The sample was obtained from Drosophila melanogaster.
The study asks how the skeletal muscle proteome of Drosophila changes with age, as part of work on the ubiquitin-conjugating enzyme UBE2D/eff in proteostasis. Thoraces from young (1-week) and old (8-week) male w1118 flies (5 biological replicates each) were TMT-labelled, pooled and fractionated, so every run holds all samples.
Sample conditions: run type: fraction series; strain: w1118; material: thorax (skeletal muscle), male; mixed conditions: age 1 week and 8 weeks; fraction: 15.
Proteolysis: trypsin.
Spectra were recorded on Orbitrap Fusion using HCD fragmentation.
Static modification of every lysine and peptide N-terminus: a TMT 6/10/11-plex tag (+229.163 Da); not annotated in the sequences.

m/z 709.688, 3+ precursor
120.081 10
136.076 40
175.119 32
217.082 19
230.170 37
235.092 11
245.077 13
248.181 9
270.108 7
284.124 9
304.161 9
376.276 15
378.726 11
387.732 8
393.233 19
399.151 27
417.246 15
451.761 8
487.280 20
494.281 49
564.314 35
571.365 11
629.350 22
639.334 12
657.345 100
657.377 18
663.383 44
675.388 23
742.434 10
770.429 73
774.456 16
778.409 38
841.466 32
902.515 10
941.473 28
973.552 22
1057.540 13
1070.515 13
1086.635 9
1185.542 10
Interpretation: YTYLATDEYDVFLER
Probability correct: 99%
Formula: C96[13C]4H144N19[15N]O31
Calculated monoisotopic mass: 2126.0411 Da
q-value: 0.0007
Neutral mass: 2126.042 Da
Order not shown by the fragments: none
Ions assigned: 120.081 is immonium F, 136.076 is immonium Y, 175.119 is y1, 217.082 is int. TD, 230.170 is tag ion, 245.077 is int. DE, 304.161 is y2, 393.233 is b1, 417.246 is y3, 494.281 is b2, 564.314 is y4, 629.350 is a3, 639.334 is b3-H2O, 657.345 is b3, 663.383 is y5, 742.434 is a4, 770.429 is b4, 778.409 is y6, 841.466 is b5, 941.473 is y7, 1057.540 is b7, 1070.515 is y8, 1185.542 is y9